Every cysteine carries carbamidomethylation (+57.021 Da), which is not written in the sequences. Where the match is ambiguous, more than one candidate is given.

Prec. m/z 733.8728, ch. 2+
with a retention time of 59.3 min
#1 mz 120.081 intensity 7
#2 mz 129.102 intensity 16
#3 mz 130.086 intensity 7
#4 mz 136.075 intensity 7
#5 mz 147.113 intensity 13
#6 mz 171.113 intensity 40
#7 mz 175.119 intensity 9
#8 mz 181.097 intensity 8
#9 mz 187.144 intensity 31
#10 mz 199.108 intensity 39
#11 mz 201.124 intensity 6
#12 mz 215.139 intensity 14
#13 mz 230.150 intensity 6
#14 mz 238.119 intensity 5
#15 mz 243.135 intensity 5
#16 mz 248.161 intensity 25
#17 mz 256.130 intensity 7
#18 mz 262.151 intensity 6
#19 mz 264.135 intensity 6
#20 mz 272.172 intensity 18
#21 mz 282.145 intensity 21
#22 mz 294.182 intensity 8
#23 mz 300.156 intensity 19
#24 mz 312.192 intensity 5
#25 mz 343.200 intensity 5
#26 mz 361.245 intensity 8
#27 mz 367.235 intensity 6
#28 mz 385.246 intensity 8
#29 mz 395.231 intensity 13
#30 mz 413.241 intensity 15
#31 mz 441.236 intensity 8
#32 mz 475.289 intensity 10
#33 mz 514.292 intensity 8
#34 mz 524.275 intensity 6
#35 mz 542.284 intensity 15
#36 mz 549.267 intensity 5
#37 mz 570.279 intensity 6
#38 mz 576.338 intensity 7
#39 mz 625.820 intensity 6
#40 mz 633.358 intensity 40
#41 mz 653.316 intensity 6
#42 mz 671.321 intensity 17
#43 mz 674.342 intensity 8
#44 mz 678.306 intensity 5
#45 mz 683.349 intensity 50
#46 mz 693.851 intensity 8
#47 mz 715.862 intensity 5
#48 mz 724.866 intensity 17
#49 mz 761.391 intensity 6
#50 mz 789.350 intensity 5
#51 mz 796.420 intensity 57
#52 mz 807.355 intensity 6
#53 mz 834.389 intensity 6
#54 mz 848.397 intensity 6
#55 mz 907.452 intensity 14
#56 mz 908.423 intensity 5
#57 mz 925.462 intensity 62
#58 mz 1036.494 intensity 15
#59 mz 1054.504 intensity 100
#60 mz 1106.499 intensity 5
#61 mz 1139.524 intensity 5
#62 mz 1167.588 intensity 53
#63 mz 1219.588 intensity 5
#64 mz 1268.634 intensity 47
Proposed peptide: TPTLEEYGTNLTK (confident, 99%)
Molecular formula: C64H103N15O24; Theoretical neutral mass: 1465.7300 Da; Precursor error: +0.7 ppm; Intensity explained: 87%; Backbone bonds with an ion: 12 of 12; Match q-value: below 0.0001; Measured neutral mass: 1465.731 Da; Order not fixed by the main ion series: none
What each peak is: 1054.504: y9; 925.462: y8; 796.420: y7; 1167.588: y10; 683.349: y12++; 1268.634: y11; 633.358: y6; 171.113: a2; 199.108: b2; 187.144: int(TL-CO); 248.161: y2; 282.145: b3-H2O; 300.156: b3; 724.866: precursor-H2O++; 671.321: b6; 129.102: y1-H2O; 542.284: b5; 1036.494: y9-H2O; 413.241: b4; 215.139: int(TL); 907.452: y8-H2O; 395.231: b4-H2O; 147.113: y1; 475.289: y4; 294.182: int(PTL-H2O); 181.097: b2-H2O; 441.236: int(PTLE); 361.245: y3; 514.292: a5; 385.246: a4; 674.342: y12-H2O++; 576.338: y5; 130.086: y1-NH3; 136.075: imm. Y; 625.820: y11-H2O++; 524.275: b5-H2O; 570.279: int(PTLEE); 230.150: y2-H2O; 653.316: b6-H2O; 834.389: b7; 312.192: int(PTL); 1219.588: b11; 1106.499: b10; 243.135: int(LE)

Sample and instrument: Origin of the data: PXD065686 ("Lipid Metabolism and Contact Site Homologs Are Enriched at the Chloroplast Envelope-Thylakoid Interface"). The sample originates from Lathyrus oleraceus. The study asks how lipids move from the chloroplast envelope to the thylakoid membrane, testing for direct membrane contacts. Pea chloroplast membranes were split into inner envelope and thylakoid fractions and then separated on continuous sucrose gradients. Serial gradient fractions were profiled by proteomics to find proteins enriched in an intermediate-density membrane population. Sample conditions: material: chloroplast membrane fraction; extract: sucrose gradient membrane fraction, in-gel tryptic digest. The proteins were cleaved with trypsin. The experiment used Orbitrap Eclipse as its mass spectrometer.